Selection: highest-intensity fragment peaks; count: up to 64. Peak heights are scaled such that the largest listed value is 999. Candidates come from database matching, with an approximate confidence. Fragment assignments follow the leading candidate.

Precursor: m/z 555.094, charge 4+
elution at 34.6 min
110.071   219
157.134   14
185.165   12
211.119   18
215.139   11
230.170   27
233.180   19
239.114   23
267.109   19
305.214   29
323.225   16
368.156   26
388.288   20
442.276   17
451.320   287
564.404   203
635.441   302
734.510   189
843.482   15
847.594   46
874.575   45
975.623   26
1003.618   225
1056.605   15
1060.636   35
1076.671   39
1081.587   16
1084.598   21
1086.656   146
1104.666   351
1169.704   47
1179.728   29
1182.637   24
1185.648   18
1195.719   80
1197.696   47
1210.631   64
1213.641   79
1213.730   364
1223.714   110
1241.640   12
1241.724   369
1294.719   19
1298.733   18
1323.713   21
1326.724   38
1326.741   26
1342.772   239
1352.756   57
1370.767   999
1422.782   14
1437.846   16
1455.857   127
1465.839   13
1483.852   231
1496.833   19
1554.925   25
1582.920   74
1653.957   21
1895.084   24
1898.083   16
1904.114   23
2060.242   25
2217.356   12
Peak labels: y1 = 451.320 | y2 = 564.404 | y3 = 635.441 | y4 = 734.510 | y5 = 847.594 | b1 = 442.276 | b2 = 874.575 | b3 = 1003.618 | b4 = 1104.666 | b5 = 1241.724 | b6 = 1370.767 | b7 = 1483.852 | b8 = 1582.920 | b9 = 1653.957 | b4-H2O = 1086.656 | b5-H2O = 1223.714 | b6-H2O = 1352.756 | b7-H2O = 1465.839 | a3 = 975.623 | a4 = 1076.671 | a5 = 1213.730 | a6 = 1342.772 | a7 = 1455.857 | a8 = 1554.925 | prec = 2217.356 | int TH-CO = 211.119 | int TH = 239.114 | int HE = 267.109 | int ETH = 368.156 | Imm-H = 110.071 | intact tag = 305.214
Interpretation: (tmtpro)-HK(tmtpro)ETHEIVAIK(tmtpro) 99%
Mods: a TMTpro tag on the N-terminus, a TMTpro tag on K2 and a TMTpro tag on K11; Bond coverage: 10 of 10; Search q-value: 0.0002; Protein match: Cyclin-dependent kinase-like 5 (Cdkl5, A0ABK0LP10); Residues: 32-42; Taxon: Rattus norvegicus; Neutral mass: 2216.347 Da

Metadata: Species: Rattus norvegicus. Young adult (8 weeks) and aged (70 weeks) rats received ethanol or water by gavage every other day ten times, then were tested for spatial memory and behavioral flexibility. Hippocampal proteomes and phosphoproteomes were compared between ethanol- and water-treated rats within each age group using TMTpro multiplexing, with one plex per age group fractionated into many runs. Sample details: material: hippocampus; time: aged (70 weeks old at start); tmt mix: ethanol gavage and water gavage rats; fraction: 7. Protein cleavage by trypsin. Measurements were performed with Q Exactive HF as the instrument.